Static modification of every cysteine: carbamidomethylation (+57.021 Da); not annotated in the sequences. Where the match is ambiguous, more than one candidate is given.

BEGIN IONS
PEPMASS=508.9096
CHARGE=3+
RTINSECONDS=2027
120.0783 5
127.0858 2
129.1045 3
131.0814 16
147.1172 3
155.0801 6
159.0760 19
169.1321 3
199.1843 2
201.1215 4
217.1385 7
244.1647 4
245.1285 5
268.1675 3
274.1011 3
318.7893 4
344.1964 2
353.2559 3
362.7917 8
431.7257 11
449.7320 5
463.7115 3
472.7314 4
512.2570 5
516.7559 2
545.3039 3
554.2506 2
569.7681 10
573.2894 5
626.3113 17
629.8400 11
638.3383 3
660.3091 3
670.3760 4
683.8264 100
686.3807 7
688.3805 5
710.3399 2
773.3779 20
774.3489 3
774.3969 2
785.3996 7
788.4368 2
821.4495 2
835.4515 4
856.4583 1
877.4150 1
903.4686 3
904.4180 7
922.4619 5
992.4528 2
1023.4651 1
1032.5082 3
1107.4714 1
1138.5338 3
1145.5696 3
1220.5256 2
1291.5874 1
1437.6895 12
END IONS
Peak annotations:
ion	m/z
Imm-F	120.0783
a2	131.0814
b2	159.0760
b3	274.1011
y8^2	512.2570
y9^2	569.7681
y10^2	626.3113
y5	638.3383
y11^2	683.8264
y12-H2O^2	710.3399
y6	785.3996
y7	922.4619
y9	1138.5338
y12	1437.6895
Peptide matches:
1. SADLDTHFACFLK | firm
Precursor mass error: -0.6 ppm | Explained intensity: 53% | Cleavages seen: 8 of 12 | Residues whose order the peaks leave open: A9-K13

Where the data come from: Sample source (organism): Actinidia chinensis. Digested with trypsin. Acquisition was done on TripleTOF 6600.